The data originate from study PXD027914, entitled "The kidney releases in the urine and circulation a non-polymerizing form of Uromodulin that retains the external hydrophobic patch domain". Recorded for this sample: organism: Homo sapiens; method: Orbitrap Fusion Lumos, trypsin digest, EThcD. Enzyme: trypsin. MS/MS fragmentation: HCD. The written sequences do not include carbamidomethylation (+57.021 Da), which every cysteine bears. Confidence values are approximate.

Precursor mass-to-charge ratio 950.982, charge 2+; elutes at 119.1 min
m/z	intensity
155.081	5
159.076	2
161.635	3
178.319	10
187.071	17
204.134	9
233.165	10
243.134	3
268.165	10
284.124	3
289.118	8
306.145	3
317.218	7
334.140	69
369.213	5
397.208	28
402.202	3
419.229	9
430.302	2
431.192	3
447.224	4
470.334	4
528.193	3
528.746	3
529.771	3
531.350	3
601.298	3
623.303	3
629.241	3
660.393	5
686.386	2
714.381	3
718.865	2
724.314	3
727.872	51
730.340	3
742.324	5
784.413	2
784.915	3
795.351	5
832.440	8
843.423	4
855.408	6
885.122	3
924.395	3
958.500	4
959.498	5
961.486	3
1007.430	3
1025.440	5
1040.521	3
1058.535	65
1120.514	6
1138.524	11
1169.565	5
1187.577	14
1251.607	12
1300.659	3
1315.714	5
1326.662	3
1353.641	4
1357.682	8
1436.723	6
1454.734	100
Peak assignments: y2 204.134, y3 317.218, y4 430.302, y5 531.350, y6 660.393, y8 832.440, y9 961.486, y10 1058.535, y10++ 529.771, y11 1187.577, y12 1300.659, y13 1357.682, y14 1454.734, y14++ 727.872, y15++ 784.413, b2 187.071, b3 334.140, b4 447.224, b6 601.298, b7 714.381, b8 843.423, y10-H2O 1040.521, y11-H2O 1169.565, y14-H2O 1436.723, y14-H2O++ 718.865, a2 159.076, a3 306.145, a4 419.229, a7 686.386, int. PG 155.081, int. LE 243.134, int. IPG 268.165, int. PEG 284.124, int. PGLE 397.208, int. PEGDE 528.193, int. PGLEPE 623.303, int. PEGDET 629.241, y15++ isotope 784.915
Rank 1: GEFIPGLEPEGDETIIGK
Confidence: almost certain, 99%
Mods: none | Molecular formula: C85H133N19O30 | Monoisotopic mass: 1899.9466 Da | Explained intensity: 78% | Precursor neutral mass: 1899.949 Da | Residues the ladder does not order: G1-E2, G11-D12, G17-K18